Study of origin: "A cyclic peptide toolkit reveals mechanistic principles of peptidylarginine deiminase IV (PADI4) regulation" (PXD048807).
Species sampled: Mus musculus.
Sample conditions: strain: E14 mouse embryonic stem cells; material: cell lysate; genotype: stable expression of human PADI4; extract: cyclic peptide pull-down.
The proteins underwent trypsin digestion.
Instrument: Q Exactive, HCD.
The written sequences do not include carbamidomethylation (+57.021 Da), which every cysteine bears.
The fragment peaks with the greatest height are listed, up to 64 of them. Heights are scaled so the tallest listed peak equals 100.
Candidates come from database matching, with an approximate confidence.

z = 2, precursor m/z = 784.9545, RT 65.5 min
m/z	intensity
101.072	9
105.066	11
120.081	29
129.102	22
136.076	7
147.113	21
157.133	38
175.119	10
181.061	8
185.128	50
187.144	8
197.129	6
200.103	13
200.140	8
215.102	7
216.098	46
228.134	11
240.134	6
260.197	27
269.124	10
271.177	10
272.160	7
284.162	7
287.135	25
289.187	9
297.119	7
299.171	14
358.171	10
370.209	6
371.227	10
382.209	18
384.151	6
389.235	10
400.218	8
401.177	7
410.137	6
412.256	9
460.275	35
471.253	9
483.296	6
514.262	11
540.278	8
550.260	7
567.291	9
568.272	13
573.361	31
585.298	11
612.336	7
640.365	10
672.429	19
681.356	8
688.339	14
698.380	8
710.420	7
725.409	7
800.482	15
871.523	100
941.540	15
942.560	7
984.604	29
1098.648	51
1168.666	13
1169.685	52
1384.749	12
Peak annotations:
147.11 y1 +K
260.20 y2 +L
389.24 y3 +E
460.28 y4 +A
573.36 y5 +L
672.43 y6 +V
800.48 y7 +Q
871.52 y8 +A
984.60 y9 +I
1098.65 y10 +N
1169.69 y11 +A
185.13 b2 +LA
272.16 b3 +S
400.22 b4 +Q
471.25 b5 +A
585.30 b6 +N
698.38 b7 +I
129.10 y1-H2O
371.23 y3-H2O
640.37 y12-H2O++
382.21 b4-H2O
567.29 b6-H2O
568.27 b6-NH3
681.36 b7-NH3
157.13 a2
200.10 QA internal
200.14 NI-CO internal
216.10 SQ internal
228.13 NI internal
269.12 ASQ-H2O internal
287.14 ASQ internal
299.17 ANI internal
358.17 ASQA internal
370.21 ANIA internal
401.18 SQAN internal
412.26 IAQV internal
101.07 Q immonium
Putative IDs: {"LASQANIAQVLAELK": "99%"}
Chemical formula: C69H121N19O22
Monoisotopic mass: 1567.8934 Da
Explained intensity: 76%
Precursor neutral mass: 1567.894 Da
Stretches of unproven order: L1-A2